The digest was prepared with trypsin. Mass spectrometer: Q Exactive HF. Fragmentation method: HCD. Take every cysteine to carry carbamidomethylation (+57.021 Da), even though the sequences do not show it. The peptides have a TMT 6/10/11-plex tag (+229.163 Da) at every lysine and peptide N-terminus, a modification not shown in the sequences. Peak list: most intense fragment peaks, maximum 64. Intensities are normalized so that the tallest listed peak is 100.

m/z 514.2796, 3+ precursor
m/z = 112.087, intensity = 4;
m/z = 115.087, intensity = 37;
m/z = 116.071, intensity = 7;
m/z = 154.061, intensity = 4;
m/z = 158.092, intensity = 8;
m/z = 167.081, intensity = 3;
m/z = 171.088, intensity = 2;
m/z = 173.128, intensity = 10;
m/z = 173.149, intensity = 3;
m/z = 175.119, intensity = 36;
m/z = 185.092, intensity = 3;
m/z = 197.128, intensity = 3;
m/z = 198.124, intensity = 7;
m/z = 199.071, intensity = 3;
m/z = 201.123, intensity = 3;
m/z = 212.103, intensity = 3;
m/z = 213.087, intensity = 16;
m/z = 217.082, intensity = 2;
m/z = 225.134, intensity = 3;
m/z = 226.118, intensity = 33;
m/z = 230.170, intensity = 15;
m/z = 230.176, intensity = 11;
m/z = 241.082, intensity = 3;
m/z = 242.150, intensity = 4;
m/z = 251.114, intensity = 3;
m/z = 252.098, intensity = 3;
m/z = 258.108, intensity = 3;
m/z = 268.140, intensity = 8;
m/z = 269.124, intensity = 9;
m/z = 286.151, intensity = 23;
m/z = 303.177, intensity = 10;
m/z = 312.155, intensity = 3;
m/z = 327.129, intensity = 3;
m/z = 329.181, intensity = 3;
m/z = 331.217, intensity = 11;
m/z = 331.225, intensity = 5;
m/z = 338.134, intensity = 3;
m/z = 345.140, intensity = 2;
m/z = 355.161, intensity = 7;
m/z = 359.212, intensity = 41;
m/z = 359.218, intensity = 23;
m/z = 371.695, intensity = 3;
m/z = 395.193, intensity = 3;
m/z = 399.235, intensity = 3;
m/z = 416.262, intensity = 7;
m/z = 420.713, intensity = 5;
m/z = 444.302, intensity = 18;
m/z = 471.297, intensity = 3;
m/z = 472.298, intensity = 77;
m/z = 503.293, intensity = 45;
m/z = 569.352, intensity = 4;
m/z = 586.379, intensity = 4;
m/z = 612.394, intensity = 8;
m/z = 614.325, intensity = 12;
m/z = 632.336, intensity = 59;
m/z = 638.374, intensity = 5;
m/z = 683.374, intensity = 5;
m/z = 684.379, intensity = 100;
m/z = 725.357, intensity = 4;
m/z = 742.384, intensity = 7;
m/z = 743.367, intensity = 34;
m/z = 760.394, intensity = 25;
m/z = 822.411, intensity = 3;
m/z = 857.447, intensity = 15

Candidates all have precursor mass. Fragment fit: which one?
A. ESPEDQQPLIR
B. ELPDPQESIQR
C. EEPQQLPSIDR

Choice B (ELPDPQESIQR).

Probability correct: 0.99
Peak labels:
m/z 175.119: y1
m/z 303.177: y2
m/z 416.262: y3
m/z 503.293: y4
m/z 632.336: y5
m/z 760.394: y6
m/z 857.447: y7
m/z 359.212: b1
m/z 472.298: b2
m/z 569.352: b3
m/z 684.379: b4
m/z 158.092: y1-NH3
m/z 286.151: y2-NH3
m/z 399.235: y3-NH3
m/z 614.325: y5-H2O
m/z 742.384: y6-H2O
m/z 743.367: y6-NH3
m/z 371.695: y6-H2O(2+)
m/z 420.713: y7-NH3(2+)
m/z 331.217: a1
m/z 444.302: a2
m/z 173.128: int(SI-CO)
m/z 185.092: int(PD-CO)
m/z 198.124: int(PQ-CO)
m/z 199.071: int(ES-H2O)
m/z 201.123: int(SI)
m/z 213.087: int(PD)
m/z 217.082: int(ES)
m/z 226.118: int(PQ)
m/z 242.150: int(IQ)
m/z 258.108: int(QE)
m/z 327.129: int(QES-H2O)
m/z 329.181: int(SIQ)
m/z 345.140: int(QES)
m/z 355.161: int(PQE)
m/z 112.087: imm(R-NH3)
m/z 230.170: cleaved tag